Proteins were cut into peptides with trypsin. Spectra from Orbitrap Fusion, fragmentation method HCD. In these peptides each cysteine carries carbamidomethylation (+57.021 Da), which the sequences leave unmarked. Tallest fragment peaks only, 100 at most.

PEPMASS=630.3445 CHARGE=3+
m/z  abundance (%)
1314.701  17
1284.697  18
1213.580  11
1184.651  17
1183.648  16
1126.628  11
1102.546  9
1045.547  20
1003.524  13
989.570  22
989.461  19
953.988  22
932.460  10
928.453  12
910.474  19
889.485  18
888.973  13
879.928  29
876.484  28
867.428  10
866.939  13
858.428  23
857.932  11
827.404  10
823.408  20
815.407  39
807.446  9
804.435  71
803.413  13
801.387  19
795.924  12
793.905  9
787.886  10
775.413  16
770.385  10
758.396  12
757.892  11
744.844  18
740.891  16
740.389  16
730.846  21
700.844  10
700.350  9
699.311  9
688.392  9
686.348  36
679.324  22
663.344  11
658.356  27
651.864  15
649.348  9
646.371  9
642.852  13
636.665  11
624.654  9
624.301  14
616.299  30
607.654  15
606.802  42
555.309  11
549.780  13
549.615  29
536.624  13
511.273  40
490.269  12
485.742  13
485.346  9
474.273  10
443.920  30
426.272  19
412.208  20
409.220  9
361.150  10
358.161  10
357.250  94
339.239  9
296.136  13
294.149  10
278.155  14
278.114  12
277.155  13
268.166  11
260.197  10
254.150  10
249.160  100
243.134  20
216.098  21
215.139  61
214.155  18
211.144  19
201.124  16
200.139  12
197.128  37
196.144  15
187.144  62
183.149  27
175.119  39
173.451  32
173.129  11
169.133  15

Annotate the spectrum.
260.197: y_2 +LK, 357.250: y_3 +P, 485.346: y_4 +K, 876.484: y_7 +DEF, 989.570: y_8 +L, 1126.628: y_9 +H, 1183.648: y_10 +G, 1284.697: y_11 +T, 642.852: y_11 2+, 277.155: b_2 +IY, 339.239: y_3-H2O, 555.309: y_9-NH3 2+, 757.892: b_13-H2O 2+, 249.160: a_2, 296.136: TGH internal, 358.161: LDE internal, 409.220: LTGH internal, 758.396: b_13-H2O 2+ 13C, 1184.651: y_10 13C

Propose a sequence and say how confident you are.
IYNTLTGHLDEFKPLK [99%]

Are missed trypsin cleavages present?
Zero missed sites.

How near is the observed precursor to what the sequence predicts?
The calculated m/z comes out at 630.3438, for an error of +1.2 ppm.